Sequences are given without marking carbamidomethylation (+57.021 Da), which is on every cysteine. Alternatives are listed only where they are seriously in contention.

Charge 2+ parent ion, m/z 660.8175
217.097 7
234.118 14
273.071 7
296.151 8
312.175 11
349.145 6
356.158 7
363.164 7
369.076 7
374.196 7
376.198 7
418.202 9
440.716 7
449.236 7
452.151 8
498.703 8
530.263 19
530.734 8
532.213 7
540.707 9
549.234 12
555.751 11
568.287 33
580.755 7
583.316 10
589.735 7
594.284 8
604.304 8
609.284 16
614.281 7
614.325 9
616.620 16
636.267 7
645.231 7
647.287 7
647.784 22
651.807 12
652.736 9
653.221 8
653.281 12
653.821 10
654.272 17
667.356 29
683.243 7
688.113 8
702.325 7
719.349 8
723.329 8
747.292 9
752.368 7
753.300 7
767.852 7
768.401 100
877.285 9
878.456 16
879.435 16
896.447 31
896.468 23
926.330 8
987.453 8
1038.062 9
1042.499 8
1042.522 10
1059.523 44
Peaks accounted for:
312.175  y2 +HR
568.287  y4 +QQ
667.356  y5 +V
768.401  y6 +T
896.468  y7 +Q
1059.523  y8 +Y
530.263  y8++
654.272  b5
878.456  y7-H2O
879.435  y7-NH3
1042.499  y8-NH3
636.267  b5-H2O
234.118  a2
651.807  prec-H2O++
ID: NFYQTVQQHR (0.99)
Modifications: none
Formula: C58H85N19O17
Error: -12.6 ppm
Residues the ladder does not order: N1-F2, H9-R10

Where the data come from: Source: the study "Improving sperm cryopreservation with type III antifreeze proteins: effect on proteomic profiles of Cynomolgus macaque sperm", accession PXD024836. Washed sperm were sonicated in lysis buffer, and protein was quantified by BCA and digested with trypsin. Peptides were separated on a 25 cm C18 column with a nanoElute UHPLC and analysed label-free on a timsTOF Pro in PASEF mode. Conditions of this sample: organism: Macaca fascicularis; material: sperm. Digestion was done with trypsin. The experiment used timsTOF Pro as its mass spectrometer.